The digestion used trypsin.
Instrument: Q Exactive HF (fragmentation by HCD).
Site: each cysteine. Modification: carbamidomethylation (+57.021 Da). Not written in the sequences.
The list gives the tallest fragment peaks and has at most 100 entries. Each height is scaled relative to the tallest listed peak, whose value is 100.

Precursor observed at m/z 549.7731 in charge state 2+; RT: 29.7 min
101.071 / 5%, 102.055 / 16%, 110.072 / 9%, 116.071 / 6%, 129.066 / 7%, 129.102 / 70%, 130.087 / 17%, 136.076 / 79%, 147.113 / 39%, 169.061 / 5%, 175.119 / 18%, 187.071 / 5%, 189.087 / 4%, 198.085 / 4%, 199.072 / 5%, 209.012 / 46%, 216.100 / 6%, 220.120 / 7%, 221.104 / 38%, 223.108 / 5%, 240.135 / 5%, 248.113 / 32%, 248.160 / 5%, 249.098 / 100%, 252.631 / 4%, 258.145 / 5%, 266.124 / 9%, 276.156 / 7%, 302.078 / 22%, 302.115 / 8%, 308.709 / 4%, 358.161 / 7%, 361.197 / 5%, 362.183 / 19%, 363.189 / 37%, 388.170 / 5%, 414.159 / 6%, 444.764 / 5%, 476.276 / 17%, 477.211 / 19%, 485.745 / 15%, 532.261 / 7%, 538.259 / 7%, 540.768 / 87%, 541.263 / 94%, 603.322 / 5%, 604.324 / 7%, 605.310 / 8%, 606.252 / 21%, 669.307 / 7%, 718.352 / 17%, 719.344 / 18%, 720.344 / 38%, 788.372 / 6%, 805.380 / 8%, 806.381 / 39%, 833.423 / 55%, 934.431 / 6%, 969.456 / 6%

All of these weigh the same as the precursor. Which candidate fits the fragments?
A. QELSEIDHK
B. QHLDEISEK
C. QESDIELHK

Choice B, QHLDEISEK.

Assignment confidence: 0.99
Interpreted peaks: 147.113 y1 +K | 276.156 y2 +E | 363.189 y3 +S | 476.276 y4 +I | 605.310 y5 +E | 720.344 y6 +D | 833.423 y7 +L | 485.745 y8^2 +H | 266.124 b2 +QH | 129.102 y1-H2O | 130.087 y1-NH3 | 258.145 y2-H2O | 248.113 b2-H2O | 249.098 b2-NH3 | 361.197 b3-H2O | 362.183 b3-NH3 | 477.211 b4-NH3 | 606.252 b5-NH3 | 718.352 b6-H2O | 719.344 b6-NH3 | 805.380 b7-H2O | 806.381 b7-NH3 | 934.431 b8-H2O | 101.071 a1 | 540.768 precursor-H2O^2 | 541.263 precursor-NH3^2 | 358.161 internal LDE | 102.055 E immonium | 110.072 H immonium